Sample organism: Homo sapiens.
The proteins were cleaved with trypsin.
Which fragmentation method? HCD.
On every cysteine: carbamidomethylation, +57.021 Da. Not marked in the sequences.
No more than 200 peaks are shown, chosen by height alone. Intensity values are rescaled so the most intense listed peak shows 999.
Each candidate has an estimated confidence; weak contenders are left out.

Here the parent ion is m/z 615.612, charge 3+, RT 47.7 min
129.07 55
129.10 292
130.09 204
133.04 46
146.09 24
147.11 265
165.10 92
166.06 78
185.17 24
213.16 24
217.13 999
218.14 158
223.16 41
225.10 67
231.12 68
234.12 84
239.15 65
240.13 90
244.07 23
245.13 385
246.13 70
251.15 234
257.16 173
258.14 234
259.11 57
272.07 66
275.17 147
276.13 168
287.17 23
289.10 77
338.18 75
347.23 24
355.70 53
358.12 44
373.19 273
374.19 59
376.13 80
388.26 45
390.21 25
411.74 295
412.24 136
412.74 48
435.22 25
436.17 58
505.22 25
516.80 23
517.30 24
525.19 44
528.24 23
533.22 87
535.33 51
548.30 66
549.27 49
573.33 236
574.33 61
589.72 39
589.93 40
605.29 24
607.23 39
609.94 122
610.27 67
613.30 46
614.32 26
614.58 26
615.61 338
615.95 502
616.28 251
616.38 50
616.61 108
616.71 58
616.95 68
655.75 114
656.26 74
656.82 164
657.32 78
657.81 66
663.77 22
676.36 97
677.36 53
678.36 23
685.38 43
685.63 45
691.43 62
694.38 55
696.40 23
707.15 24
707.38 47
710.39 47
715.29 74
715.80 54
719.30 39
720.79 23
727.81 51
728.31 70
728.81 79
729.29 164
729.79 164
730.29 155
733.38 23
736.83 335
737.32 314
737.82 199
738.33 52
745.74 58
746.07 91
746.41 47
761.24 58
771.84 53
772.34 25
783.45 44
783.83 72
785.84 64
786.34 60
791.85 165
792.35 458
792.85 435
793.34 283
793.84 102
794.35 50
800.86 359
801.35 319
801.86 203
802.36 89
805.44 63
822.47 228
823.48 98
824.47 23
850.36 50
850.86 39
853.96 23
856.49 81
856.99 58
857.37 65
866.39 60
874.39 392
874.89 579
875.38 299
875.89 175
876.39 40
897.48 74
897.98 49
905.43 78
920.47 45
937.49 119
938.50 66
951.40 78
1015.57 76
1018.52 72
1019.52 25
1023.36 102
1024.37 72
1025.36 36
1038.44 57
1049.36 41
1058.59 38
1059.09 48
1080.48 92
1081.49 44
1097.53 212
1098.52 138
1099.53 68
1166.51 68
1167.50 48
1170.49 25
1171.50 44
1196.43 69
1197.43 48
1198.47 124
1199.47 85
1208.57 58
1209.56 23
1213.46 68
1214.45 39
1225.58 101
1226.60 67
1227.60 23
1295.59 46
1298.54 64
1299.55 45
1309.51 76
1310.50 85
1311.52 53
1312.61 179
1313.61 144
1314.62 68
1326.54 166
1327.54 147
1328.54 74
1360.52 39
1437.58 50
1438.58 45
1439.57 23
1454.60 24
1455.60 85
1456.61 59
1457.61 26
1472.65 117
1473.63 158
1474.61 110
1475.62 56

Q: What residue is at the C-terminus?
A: It is lysine (K).

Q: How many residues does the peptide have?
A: 14 residues long.

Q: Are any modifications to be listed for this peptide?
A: No, none.

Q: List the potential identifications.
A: PFQCSQCDMRFIQK
Confidence: firm

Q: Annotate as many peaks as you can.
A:
129.10 y1-H2O
130.09 y1-NH3
133.04 immonium C(cam)
147.11 y1
217.13 a2
218.14 a2 M+1
245.13 b2
246.13 b2 M+1
257.16 y2-H2O
258.14 y2-NH3
275.17 y2
276.13 FQ internal
289.10 QC internal
358.12 QCS-H2O internal
373.19 b3
374.19 b3 M+1
376.13 QCS internal
388.26 y3
411.74 y6 2+
412.24 y6 2+ M+1
412.74 y6 2+ M+2
435.22 MRF internal
436.17 FQC internal
505.22 a4
533.22 b4
535.33 y4
548.30 MRFI internal
549.27 y8 2+
609.94 precursor-NH3 3+
610.27 precursor-NH3 3+ M+1
613.30 y9 2+
615.61 precursor 3+
615.95 precursor 3+ M+1
616.28 precursor 3+ M+2
616.61 precursor 3+ M+3
655.75 b10 2+
691.43 y5
727.81 y11-H2O 2+
728.31 y11-NH3 2+
729.29 b11 2+
729.79 b11 2+ M+1
730.29 b11 2+ M+2
736.83 y11 2+
737.32 y11 2+ M+1
737.82 y11 2+ M+2
738.33 y11 2+ M+3
785.84 b12 2+
786.34 b12 2+ M+1
791.85 y12-H2O 2+
792.35 y12-NH3 2+
792.85 y12-NH3 2+ M+1
793.34 y12-NH3 2+ M+2
800.86 y12 2+
801.35 y12 2+ M+1
801.86 y12 2+ M+2
802.36 y12 2+ M+3
805.44 y6-NH3
822.47 y6
823.48 y6 M+1
874.39 y13 2+
874.89 y13 2+ M+1
875.38 y13 2+ M+2
875.89 y13 2+ M+3
920.47 y7-NH3
937.49 y7
938.50 y7 M+1
1023.36 b8
1024.37 b8 M+1
1025.36 b8 M+2
1080.48 y8-NH3
1081.49 y8-NH3 M+1
1097.53 y8
1098.52 y8 M+1
1099.53 y8 M+2
1208.57 y9-NH3
1209.56 y9-NH3 M+1
1225.58 y9
1226.60 y9 M+1
1227.60 y9 M+2
1295.59 y10-NH3
1310.50 b10
1311.52 b10 M+1
1312.61 y10
1313.61 y10 M+1
1314.62 y10 M+2
1472.65 y11

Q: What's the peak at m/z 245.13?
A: The ion at m/z 245.13 is b2, corresponding to the first 2 residues (PF), charge 1+.

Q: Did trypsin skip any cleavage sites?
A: After R10; 1 in total.